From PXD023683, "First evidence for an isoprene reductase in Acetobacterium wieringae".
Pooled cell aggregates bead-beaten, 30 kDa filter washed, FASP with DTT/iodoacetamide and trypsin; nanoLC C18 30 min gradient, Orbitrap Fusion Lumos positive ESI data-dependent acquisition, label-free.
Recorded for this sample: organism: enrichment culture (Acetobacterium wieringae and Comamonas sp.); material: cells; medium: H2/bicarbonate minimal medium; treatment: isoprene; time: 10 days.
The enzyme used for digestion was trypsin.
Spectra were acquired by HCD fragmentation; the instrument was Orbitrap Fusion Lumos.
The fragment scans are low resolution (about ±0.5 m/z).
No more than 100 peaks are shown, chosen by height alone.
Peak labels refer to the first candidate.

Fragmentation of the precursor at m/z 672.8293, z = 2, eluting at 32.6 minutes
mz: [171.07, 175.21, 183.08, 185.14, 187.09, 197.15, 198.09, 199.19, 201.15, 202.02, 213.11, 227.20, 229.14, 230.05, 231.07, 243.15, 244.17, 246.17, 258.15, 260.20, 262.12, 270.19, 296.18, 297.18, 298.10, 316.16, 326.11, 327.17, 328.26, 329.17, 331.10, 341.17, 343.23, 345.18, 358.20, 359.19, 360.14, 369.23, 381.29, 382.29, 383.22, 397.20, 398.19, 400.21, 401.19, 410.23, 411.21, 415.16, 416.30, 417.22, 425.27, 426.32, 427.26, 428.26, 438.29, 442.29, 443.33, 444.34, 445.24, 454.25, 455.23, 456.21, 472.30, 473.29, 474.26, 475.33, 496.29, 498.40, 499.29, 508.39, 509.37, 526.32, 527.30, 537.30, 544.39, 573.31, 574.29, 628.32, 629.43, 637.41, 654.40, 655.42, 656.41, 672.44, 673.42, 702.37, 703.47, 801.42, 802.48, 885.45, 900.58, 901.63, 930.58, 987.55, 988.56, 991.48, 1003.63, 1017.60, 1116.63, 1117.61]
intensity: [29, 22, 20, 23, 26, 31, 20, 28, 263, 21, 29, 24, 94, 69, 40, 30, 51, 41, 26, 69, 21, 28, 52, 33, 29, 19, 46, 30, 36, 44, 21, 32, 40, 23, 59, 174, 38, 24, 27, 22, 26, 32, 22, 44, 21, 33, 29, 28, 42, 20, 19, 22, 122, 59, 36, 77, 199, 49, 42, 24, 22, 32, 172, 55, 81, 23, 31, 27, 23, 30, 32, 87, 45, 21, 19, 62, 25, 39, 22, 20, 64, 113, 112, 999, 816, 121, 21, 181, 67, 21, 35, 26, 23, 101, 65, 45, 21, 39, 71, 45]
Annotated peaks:
262.12  y2
359.19  y3
474.26  y4
573.31  y5
702.37  y6
801.42  y7
900.58  y8
987.55  y9
1116.63  y10
229.14  b2
358.20  b3
445.24  b4
544.39  b5
244.17  y2-H2O
456.21  y4-H2O
427.26  b4-H2O
526.32  b5-H2O
201.15  a2
360.14  y3 13C
475.33  y4 13C
574.29  y5 13C
703.47  y6 13C
802.48  y7 13C
901.63  y8 13C
988.56  y9 13C
1117.61  y10 13C
First choice: DIESVVEVDPDK [0.99]
Mods: none | Formula: C57H93N13O24 | Precursor mass error: -1.2 ppm | Matched intensity: 29%